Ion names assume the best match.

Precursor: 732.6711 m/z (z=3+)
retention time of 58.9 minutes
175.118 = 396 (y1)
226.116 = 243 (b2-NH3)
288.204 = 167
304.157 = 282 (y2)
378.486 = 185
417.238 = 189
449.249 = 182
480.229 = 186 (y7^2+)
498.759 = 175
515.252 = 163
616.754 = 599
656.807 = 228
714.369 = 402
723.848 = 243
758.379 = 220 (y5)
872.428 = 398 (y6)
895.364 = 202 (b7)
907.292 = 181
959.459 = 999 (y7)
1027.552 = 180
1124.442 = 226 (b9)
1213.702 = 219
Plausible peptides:
- KNMNEYDQTISNYYKER (90%)
PTMs: none
Chemical formula: C94H142N26O33S
Calculated monoisotopic mass: 2194.9953 Da
Precursor mass error: -1.8 ppm
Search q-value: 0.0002
Protein match: NfrA (BATR1942_16965, A0ABM5M2L0)
Position in protein: 196-212
Protein's organism: Bacillus atrophaeus
Order not shown by the fragments: K1-D7, Q8-T9, Y13-K15

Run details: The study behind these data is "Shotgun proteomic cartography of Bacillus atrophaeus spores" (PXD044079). Sample: Bacillus atrophaeus ATCC 9372. Experimental condition: strain: ATCC 9372; material: spores; extract: SDS-PAGE single band, trypsin digest. Protease for the digest: trypsin. Instrument: Q Exactive HF.